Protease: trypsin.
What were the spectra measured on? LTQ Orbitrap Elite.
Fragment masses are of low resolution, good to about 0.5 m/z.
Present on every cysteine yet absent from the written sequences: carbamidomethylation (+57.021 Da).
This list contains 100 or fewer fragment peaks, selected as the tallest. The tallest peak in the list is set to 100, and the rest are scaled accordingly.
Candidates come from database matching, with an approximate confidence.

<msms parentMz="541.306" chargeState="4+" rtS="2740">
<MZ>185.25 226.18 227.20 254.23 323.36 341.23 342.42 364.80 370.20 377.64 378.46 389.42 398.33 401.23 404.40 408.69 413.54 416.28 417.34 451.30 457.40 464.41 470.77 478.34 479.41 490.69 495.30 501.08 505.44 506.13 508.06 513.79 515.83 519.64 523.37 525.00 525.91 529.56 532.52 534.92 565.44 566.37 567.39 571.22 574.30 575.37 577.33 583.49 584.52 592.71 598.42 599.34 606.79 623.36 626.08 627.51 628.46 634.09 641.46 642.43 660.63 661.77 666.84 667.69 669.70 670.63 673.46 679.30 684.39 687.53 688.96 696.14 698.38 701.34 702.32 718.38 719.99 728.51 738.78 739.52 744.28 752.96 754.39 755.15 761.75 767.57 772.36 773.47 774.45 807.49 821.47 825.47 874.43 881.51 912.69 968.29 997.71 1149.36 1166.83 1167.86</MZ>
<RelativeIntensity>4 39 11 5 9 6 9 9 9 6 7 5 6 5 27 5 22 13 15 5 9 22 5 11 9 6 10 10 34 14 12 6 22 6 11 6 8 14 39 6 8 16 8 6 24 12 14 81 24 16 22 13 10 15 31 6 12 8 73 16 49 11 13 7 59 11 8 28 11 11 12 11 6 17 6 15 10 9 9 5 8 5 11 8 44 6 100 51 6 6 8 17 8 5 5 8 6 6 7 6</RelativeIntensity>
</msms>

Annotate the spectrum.
416.28 y4+
641.46 y6+
728.51 y7+
364.80 y7++
825.47 y8+
912.69 y9+
534.92 y11++
583.49 y12++
696.14 y14++
370.20 b4+
701.34 b7+
772.36 b8+
997.71 b10+
626.08 b13++
669.70 b14++
718.38 b15++
761.75 b16++
874.43 b18++
623.36 y6-H2O+
807.49 y8-H2O+
684.39 b7-NH3+
754.39 b8-H2O+
660.63 b14-H2O++
642.43 y6+ M+1
702.32 b7+ M+1
773.47 b8+ M+1

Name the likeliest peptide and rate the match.
SGPKPFSAPKPGVSPSPKPTAK [secure, 99%]

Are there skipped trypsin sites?
Missed cleavages: none.

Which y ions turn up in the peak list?
y4, y6, y7, y8, y9, y11, y12 and y14.

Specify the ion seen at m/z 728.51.
That's y7+ at m/z 728.51, in other words the last 7 residues (SPKPTAK), charge 1+.

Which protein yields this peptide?
Adenylyl cyclase-associated protein (CAP1, A0A8C0YXX5), residues 295 to 316.